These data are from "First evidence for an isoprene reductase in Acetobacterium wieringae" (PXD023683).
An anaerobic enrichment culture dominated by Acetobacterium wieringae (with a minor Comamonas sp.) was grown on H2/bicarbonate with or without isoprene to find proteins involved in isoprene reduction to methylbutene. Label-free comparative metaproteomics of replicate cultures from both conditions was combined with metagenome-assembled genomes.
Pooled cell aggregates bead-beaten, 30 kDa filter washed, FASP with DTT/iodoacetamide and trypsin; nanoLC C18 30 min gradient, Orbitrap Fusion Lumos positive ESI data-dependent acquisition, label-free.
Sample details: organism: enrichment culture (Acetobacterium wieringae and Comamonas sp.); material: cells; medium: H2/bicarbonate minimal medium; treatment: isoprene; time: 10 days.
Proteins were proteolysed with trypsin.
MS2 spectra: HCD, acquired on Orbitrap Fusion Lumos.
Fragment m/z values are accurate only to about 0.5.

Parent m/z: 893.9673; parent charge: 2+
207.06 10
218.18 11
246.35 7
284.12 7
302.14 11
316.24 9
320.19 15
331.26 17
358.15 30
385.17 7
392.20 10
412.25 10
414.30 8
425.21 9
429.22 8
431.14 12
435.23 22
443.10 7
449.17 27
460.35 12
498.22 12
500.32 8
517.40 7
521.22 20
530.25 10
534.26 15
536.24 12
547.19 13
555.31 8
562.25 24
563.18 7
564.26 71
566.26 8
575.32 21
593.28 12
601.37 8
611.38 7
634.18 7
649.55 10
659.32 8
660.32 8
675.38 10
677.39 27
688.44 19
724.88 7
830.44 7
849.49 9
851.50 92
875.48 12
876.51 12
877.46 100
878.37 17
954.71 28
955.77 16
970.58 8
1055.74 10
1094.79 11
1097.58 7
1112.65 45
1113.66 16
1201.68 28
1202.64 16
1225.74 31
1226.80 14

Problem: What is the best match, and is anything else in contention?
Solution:
#1 DGEM(ox)IIGTPVVENAVVK: 99%

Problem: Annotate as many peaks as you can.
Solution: 246.35 -> y2, 530.25 -> y5, 659.32 -> y6, 429.22 -> y8^2, 954.71 -> y9, 1055.74 -> y10, 1112.65 -> y11, 1225.74 -> y12, 302.14 -> b3, 449.17 -> b4, 562.25 -> b5, 675.38 -> b6, 284.12 -> b3-H2O, 431.14 -> b4-H2O, 534.26 -> a5, 563.18 -> b5 iso1, 955.77 -> y9 iso1, 1113.66 -> y11 iso1, 1226.80 -> y12 iso1

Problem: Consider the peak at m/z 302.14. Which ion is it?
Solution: mz=302.14; ion=b3; description=the first 3 residues (DGE), charge 1+

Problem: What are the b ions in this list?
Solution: b3, b4, b5 and b6.

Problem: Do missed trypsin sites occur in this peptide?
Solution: No missed cleavages.

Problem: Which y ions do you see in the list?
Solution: y2, y5, y6, y8, y9, y10, y11 and y12.